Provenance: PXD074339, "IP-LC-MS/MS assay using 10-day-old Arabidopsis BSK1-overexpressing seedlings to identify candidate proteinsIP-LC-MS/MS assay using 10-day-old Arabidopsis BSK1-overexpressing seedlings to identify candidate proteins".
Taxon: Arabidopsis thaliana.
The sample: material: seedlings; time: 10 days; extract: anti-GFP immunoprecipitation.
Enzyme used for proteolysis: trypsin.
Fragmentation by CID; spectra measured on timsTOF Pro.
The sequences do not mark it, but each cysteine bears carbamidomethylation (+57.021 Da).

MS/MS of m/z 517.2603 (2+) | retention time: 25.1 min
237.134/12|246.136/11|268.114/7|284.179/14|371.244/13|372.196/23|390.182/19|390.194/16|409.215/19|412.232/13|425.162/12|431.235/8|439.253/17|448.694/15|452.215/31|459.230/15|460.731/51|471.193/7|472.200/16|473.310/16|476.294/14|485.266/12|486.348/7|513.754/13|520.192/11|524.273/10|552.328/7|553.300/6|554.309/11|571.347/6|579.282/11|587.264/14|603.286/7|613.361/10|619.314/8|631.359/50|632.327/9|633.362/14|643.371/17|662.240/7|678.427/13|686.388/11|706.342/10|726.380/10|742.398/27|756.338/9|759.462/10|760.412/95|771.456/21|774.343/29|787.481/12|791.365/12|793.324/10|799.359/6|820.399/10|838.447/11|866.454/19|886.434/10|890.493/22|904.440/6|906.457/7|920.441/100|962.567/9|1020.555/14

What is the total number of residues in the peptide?
8 residues.

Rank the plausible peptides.
LCELSFHK
Conf.: probable

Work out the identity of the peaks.
- y(2), 284.179
- y(6)-17^2, 372.196
- y(3), 431.235
- y(7)-17^2, 452.215
- y(7)^2, 460.731
- b(5), 603.286
- y(5)-18, 613.361
- y(5), 631.359
- y(6)-18, 742.398
- y(6), 760.412
- y(7), 920.441

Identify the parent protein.
30-kDa cleavage and polyadenylation specificity factor 30 (CPSF30, A9LNK9), residues 330 to 337 (other genes whose proteins hold it: 2).